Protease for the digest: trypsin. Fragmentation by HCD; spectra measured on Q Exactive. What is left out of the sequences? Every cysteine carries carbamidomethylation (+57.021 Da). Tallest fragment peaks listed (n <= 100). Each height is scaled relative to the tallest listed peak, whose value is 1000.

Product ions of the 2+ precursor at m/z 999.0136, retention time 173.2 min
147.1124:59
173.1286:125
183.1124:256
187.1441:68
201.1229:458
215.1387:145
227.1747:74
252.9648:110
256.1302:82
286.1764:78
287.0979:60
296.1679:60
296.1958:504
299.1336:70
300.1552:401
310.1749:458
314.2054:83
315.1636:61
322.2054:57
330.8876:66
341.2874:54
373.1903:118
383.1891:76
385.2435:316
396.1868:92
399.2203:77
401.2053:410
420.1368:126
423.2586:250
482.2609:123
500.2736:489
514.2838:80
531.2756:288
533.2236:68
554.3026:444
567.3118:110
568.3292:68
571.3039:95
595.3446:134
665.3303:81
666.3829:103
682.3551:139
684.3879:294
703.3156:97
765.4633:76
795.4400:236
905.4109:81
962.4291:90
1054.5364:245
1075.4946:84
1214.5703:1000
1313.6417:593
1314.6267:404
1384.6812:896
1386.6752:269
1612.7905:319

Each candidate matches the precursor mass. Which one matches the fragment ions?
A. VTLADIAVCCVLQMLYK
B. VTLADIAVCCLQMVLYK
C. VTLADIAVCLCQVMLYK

A. Matched b and y ions by option: 16 for A, 13 for B and 14 for C.

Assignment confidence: 99%
Marked peaks: 147.1124 y1, 173.1286 a2, 183.1124 b2-H2O, 187.1441 int(TL-CO), 201.1229 b2, 215.1387 int(TL), 286.1764 int(TLA), 296.1958 b3-H2O, 300.1552 int(LAD), 310.1749 y2, 314.2054 b3, 373.1903 int(CVL), 385.2435 b4, 399.2203 int(DIAV), 401.2053 int(TLAD), 420.1368 int(VCC), 423.2586 y3, 482.2609 b5-H2O, 500.2736 b5, 533.2236 int(CCVL), 554.3026 y4, 595.3446 b6-H2O, 665.3303 y5-NH3, 666.3829 b7-H2O, 682.3551 y5, 684.3879 b7, 765.4633 b8-H2O, 795.4400 y6, 1054.5364 y8, 1214.5703 y9, 1313.6417 y10, 1384.6812 y11, 1612.7905 y13